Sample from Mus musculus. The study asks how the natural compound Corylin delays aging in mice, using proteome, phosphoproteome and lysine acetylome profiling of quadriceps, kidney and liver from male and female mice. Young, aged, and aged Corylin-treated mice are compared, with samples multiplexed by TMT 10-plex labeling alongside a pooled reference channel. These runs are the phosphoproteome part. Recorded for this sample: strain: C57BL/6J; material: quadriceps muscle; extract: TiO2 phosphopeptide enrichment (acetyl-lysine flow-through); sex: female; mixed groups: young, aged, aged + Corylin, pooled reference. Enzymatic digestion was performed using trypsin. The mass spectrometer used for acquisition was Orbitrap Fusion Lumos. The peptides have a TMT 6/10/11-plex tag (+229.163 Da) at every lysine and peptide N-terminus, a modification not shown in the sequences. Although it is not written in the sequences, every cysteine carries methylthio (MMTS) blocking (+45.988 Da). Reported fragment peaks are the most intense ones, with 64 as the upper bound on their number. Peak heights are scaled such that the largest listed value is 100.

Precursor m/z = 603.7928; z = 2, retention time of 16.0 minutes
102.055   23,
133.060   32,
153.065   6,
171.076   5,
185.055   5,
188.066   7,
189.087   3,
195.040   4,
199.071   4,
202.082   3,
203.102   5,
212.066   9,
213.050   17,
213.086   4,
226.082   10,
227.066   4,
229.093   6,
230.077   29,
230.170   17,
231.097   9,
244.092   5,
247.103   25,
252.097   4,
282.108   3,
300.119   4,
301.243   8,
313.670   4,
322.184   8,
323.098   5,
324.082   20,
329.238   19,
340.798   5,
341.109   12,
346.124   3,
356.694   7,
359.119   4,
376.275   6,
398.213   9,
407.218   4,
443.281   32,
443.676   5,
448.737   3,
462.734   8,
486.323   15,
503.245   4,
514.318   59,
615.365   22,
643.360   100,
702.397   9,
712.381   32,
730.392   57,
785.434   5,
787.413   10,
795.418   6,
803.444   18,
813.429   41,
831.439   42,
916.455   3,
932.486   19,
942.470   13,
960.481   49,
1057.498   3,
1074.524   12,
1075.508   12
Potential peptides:
* VNAESTENN (0.99)
Precursor mass error: -1.4 ppm
Matched intensity: 78%
Cleavages seen: 8 of 8
Protein's organism: Mus musculus
Measured neutral mass: 1205.571 Da
Termini: one end was not made by the enzyme
Residues whose order the peaks leave open: none
Assigned peaks:
102.055   23 [imm. E],
133.060   32 [y1+],
153.065   6 [?],
171.076   5 [internal ST-H2O],
185.055   5 [?],
188.066   7 [?],
189.087   3 [internal ST],
195.040   4 [?],
199.071   4 [?],
202.082   3 [?],
203.102   5 [internal TE-CO],
212.066   9 [?],
213.050   17 [?],
213.086   4 [internal TE-H2O],
226.082   10 [internal EN-H2O],
227.066   4 [?],
229.093   6 [y2-H2O+],
230.077   29 [y2-NH3+],
230.170   17 [intact tag],
231.097   9 [internal TE],
244.092   5 [internal EN],
247.103   25 [y2+],
252.097   4 [?],
282.108   3 [?],
300.119   4 [?],
301.243   8 [a1+],
313.670   4 [?],
322.184   8 [?],
323.098   5 [?],
324.082   20 [?],
329.238   19 [b1+],
340.798   5 [?],
341.109   12 [?],
346.124   3 [?],
356.694   7 [?],
359.119   4 [y3-NH3+],
376.275   6 [?],
398.213   9 [?],
407.218   4 [?],
443.281   32 [b2+],
443.676   5 [?],
448.737   3 [?],
462.734   8 [?],
486.323   15 [a3+],
503.245   4 [?],
514.318   59 [b3+],
615.365   22 [a4+],
643.360   100 [b4+],
702.397   9 [a5+],
712.381   32 [b5-H2O+],
730.392   57 [b5+],
785.434   5 [?],
787.413   10 [?],
795.418   6 [?],
803.444   18 [a6+],
813.429   41 [b6-H2O+],
831.439   42 [b6+],
916.455   3 [?],
932.486   19 [a7+],
942.470   13 [b7-H2O+],
960.481   49 [b7+],
1057.498   3 [b8-NH3+],
1074.524   12 [b8+],
1075.508   12 [?]